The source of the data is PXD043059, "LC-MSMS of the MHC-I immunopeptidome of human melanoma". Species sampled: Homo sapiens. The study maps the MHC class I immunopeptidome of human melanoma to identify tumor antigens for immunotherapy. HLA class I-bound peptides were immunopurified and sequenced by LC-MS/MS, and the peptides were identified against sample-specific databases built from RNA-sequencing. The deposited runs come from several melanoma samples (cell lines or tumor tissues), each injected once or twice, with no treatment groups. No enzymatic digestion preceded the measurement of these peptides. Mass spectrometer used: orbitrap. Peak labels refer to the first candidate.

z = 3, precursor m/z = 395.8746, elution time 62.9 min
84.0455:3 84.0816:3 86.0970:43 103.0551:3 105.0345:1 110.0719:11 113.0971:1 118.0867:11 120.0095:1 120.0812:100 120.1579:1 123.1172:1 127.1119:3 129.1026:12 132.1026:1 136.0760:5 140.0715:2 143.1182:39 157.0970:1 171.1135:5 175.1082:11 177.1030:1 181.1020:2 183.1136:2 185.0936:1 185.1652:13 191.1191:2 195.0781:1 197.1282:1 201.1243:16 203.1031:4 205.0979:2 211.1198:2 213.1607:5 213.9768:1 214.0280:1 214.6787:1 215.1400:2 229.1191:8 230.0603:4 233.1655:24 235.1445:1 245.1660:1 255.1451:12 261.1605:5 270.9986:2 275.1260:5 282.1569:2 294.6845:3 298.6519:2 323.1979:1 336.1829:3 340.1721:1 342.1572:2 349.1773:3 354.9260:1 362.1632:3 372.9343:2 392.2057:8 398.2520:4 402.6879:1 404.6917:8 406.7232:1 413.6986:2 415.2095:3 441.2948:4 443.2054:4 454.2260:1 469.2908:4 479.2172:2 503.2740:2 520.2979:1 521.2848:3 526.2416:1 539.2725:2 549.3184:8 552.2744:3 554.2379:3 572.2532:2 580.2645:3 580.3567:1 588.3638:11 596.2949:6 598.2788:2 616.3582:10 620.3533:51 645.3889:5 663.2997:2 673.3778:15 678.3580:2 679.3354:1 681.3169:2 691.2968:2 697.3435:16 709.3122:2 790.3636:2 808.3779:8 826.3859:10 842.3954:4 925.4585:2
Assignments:
y1	118.0867
y2	255.1451
y3	392.2057
y4	539.2725
y5	596.2949
y5^2	298.6519
y6	697.3435
y6^2	349.1773
y7	826.3859
y7^2	413.6986
y8	925.4585
b2	261.1605
y6-H2O	679.3354
y6-H2O^2	340.1721
y7-H2O	808.3779
y7-H2O^2	404.6917
y8-H2O^2	454.2260
a2	233.1655
internal GF-CO	177.1030
internal LV-CO	185.1652
internal VE-CO	201.1243
internal GF	205.0979
internal LV	213.1607
internal VE	229.1191
internal HH	275.1260
internal GFH	342.1572
internal TGFH	443.2054
internal GFHH	479.2172
immonium E-H2O	84.0455
immonium L/I	86.0970
immonium H	110.0719
immonium F	120.0812
Best hit: FLVETGFHHV
ID confidence: confident
Other possibilities: none close
Chemical formula: C57H80N14O14
Explained intensity: 54%
Backbone bonds with an ion: 8 of 9
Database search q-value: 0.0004
Measured neutral mass: 1184.602 Da
Probable co-eluting peptide: GLARAFGV (2+), giving b2 171.1135, y2 175.1082, b4 398.2520, b5 469.2908, y5 549.3184, b6 616.3582, y6 620.3533, b7 673.3778